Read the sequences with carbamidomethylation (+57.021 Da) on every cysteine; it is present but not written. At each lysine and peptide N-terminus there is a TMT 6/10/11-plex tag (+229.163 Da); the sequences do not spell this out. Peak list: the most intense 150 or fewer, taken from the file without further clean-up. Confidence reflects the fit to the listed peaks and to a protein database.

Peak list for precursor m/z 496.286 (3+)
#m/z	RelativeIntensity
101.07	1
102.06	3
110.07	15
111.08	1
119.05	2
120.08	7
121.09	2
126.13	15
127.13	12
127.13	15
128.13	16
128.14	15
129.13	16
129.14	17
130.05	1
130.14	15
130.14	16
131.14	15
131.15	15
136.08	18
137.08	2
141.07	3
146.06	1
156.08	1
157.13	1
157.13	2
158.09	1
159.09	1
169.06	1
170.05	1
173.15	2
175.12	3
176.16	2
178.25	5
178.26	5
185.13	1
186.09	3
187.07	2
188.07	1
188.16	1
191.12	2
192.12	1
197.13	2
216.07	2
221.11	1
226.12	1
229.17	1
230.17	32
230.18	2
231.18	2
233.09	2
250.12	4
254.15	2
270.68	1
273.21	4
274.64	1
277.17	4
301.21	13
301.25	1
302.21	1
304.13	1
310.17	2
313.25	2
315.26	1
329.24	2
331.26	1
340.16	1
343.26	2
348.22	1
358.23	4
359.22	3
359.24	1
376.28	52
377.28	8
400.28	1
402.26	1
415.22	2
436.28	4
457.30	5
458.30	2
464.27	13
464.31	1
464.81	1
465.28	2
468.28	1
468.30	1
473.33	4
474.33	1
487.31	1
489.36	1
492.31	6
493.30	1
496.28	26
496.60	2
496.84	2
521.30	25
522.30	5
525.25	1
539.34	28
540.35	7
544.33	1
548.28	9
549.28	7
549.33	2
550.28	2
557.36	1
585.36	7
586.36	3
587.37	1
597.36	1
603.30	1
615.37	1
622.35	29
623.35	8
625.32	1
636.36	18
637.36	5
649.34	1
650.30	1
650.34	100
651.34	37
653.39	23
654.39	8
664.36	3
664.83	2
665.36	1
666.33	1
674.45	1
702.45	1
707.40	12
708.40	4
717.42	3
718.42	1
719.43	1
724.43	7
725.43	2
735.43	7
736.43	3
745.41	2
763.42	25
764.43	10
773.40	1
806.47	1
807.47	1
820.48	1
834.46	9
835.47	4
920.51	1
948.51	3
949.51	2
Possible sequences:
1. AYGELANYK | near certain
Monoisotopic mass: 1485.8233 Da; Matched intensity: 79%; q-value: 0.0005; Observed mass: 1485.836 Da; Residues whose order the peaks leave open: none
What each peak is: 102.06 (immonium E) | 126.13 (reporter ion) | 127.13 (reporter ion) | 127.13 (reporter ion) | 128.13 (reporter ion) | 128.14 (reporter ion) | 129.13 (reporter ion) | 129.14 (reporter ion) | 130.14 (reporter ion) | 130.14 (reporter ion) | 131.14 (reporter ion) | 131.15 (reporter ion) | 136.08 (immonium Y) | 137.08 (immonium Y isotope) | 157.13 (internal LA-CO) | 158.09 (internal AN-CO) | 169.06 (internal GE-H2O) | 185.13 (internal LA) | 186.09 (internal AN) | 187.07 (internal GE) | 230.17 (tag ion) | 231.18 (tag ion isotope) | 273.21 (a1) | 301.21 (b1) | 302.21 (b1 isotope) | 376.28 (y1) | 377.28 (y1 isotope) | 436.28 (a2) | 464.27 (b2) | 465.28 (b2 isotope) | 493.30 (a3) | 496.28 (p^3) | 521.30 (b3) | 522.30 (b3 isotope) | 539.34 (y2) | 540.35 (y2 isotope) | 622.35 (a4) | 623.35 (a4 isotope) | 636.36 (y3-NH3) | 637.36 (y3-NH3 isotope) | 650.34 (b4) | 651.34 (b4 isotope) | 653.39 (y3) | 654.39 (y3 isotope) | 707.40 (y4-NH3) | 708.40 (y4-NH3 isotope) | 724.43 (y4) | 725.43 (y4 isotope) | 735.43 (a5) | 736.43 (a5 isotope) | 745.41 (b5-H2O) | 763.42 (b5) | 764.43 (b5 isotope) | 806.47 (a6) | 807.47 (a6 isotope) | 820.48 (y5-NH3) | 834.46 (b6) | 835.47 (b6 isotope) | 920.51 (a7) | 948.51 (b7) | 949.51 (b7 isotope)

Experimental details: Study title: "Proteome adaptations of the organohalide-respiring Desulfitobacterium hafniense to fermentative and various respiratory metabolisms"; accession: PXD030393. In terms of species, the sample is from Desulfitobacterium hafniense DCB-2. Conditions of this sample: strain: DCB-2; material: cells; extract: OFF-Gel peptide fraction; fraction: 05. Digestion enzyme: trypsin. MS2 spectra: HCD, acquired on Orbitrap Fusion Lumos.